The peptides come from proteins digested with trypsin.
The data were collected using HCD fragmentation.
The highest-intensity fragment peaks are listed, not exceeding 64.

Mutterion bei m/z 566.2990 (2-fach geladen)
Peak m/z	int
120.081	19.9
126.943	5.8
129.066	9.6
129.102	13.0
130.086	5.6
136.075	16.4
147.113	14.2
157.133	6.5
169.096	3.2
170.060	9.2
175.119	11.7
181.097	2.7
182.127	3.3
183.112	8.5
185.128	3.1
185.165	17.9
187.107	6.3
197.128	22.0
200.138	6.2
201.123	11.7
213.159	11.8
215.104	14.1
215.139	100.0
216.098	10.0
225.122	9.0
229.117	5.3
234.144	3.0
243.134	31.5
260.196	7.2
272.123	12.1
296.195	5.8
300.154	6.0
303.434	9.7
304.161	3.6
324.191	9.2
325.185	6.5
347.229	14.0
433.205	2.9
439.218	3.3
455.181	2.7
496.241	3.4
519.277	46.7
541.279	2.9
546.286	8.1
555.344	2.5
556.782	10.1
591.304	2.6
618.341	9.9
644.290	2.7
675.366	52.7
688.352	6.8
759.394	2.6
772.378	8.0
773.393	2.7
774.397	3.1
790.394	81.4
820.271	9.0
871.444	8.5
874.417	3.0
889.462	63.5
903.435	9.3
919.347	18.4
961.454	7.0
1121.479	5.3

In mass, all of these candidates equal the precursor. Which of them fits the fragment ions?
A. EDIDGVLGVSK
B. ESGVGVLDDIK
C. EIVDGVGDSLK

It's C: EIVDGVGDSLK. b and y ions with a match: 2 for A, 2 for B and 9 for C.

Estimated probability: 0.99
Fragment ions: 215.139 a2, 790.394 y8, 889.462 y9, 675.366 y7, 519.277 y5, 243.134 b2, 185.165 int(IV-CO), 147.113 y1, 215.104 int(VD), 347.229 y3, 129.102 y1-H2O, 272.123 int(VDG), 213.159 int(IV), 201.123 int(SL), 618.341 y6, 324.191 b3-H2O, 225.122 b2-H2O, 871.444 y9-H2O, 183.112 int(SL-H2O), 772.378 y8-H2O, 260.196 y2, 187.107 int(VD-CO), 130.086 y1-NH3, 496.241 b5-H2O, 439.218 b4-H2O
Likely also present: LADIYC(cam)SDAFGTAHR/3 at m/z 566.26, with 175.119 y1, 185.128 b2, 300.154 b3, 688.352 y6, 759.394 y7, 874.417 y8, 961.454 y9, 1121.479 y10